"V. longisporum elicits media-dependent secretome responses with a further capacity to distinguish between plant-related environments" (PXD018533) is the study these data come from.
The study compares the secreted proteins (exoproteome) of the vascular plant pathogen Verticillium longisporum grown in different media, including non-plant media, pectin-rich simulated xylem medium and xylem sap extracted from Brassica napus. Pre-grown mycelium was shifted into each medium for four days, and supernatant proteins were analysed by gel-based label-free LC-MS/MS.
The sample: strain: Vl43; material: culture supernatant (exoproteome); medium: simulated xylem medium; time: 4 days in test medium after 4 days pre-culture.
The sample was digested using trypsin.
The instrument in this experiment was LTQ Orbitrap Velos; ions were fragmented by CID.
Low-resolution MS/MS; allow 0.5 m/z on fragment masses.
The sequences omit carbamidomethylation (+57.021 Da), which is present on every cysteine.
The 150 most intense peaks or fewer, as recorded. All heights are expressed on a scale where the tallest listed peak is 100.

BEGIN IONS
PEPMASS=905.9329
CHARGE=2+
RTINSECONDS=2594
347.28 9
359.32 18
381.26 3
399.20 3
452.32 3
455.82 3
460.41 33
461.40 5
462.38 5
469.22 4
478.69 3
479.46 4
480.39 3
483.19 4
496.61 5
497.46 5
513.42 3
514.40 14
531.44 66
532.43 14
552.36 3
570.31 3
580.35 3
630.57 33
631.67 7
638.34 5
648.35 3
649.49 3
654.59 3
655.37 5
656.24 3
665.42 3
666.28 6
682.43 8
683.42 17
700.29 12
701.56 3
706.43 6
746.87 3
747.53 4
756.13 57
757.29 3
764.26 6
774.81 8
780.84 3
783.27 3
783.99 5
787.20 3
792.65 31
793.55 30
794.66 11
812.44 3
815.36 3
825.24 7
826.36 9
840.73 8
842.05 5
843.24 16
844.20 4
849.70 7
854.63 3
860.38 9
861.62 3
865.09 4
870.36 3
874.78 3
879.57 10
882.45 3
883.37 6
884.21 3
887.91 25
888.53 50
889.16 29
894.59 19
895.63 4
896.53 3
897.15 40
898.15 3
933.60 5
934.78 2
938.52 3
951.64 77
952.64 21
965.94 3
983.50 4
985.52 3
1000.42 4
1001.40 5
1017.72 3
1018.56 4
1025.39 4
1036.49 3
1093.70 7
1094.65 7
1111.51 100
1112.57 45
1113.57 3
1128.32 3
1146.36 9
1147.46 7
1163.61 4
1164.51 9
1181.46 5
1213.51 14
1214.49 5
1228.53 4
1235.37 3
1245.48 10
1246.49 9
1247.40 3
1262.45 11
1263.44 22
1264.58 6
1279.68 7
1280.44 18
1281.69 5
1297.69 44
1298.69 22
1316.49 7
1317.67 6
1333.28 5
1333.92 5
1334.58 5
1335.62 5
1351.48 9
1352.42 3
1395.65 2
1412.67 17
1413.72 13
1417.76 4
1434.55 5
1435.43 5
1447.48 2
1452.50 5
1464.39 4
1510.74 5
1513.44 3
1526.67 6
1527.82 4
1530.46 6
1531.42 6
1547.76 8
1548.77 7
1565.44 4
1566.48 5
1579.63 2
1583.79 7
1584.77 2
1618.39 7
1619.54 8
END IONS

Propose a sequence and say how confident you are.
- LNGNDWCGTYVATIAR	secure, 99%

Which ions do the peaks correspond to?
359.32: y3, 381.26: b4-18, 399.20: b4, 460.41: y4, 461.40: y4 iso1, 513.42: y5-18, 514.40: b5 or y5-17, 531.44: y5, 532.43: y5 iso1, 630.57: y6, 631.67: y6 iso1, 682.43: b6-18, 683.42: b6-17, 700.29: b6, 792.65: y14(2+), 793.55: y7, 794.66: y7 iso1, 860.38: b7, 894.59: y8, 895.63: y8 iso1, 897.15: prec-18(2+), 933.60: y9-18, 934.78: y9-18 iso1, 951.64: y9, 952.64: y9 iso1, 1018.56: b9, 1093.70: y10-18, 1111.51: y10, 1112.57: y10 iso1, 1163.61: b10-18, 1164.51: b10-17, 1181.46: b10, 1279.68: y11-18, 1297.69: y11, 1298.69: y11 iso1, 1334.58: b12-17, 1412.67: y12, 1413.72: y12 iso1, 1547.76: b14-18, 1583.79: y14, 1584.77: y14 iso1